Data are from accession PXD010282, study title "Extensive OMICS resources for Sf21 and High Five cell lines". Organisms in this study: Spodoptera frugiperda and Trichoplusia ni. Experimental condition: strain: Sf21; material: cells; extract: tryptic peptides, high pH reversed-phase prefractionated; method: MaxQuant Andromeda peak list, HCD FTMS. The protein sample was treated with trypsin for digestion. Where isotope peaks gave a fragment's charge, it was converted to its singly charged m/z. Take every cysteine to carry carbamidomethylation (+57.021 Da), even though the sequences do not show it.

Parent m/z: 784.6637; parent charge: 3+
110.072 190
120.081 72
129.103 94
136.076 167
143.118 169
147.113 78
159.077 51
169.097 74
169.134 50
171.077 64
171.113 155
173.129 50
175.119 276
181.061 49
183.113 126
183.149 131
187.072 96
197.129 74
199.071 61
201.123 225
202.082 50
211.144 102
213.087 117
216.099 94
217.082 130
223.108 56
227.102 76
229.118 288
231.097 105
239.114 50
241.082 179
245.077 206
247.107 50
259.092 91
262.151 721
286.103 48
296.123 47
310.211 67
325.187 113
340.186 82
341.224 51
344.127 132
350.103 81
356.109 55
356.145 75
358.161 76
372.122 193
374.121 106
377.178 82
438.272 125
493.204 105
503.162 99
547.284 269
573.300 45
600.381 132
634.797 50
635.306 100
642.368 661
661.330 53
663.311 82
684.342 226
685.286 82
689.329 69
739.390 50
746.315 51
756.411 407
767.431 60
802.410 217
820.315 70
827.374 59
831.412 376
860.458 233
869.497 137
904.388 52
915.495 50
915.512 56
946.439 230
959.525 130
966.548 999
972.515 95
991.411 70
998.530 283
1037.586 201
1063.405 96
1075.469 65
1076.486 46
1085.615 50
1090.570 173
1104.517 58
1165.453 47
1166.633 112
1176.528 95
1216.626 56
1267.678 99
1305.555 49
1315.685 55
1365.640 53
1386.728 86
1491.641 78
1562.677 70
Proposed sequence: IDEEDTSAGEETEN[+0.9840]FHGIDSR [near certain, 99%]
Modifications: deamidation on N14 | Elemental formula: C95H142N26O44 | Monoisotopic mass: 2350.9673 Da | Precursor error: +0.8 ppm | Explained intensity: 28% | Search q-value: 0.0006
Ions assigned: 110.072 -> immonium H; 120.081 -> immonium F; 175.119 -> y_1; 201.123 -> a_2; 216.099 -> SAG internal; 229.118 -> b_2; 262.151 -> y_2; 356.109 -> DEE-H2O internal; 358.161 -> b_3; 374.121 -> DEE internal; 377.178 -> y_3; 547.284 -> y_5; 684.342 -> y_6; 746.315 -> y_13 2+; 831.412 -> y_7; 946.439 -> y_8; 1176.528 -> y_10; 1491.641 -> y_13; 1562.677 -> y_14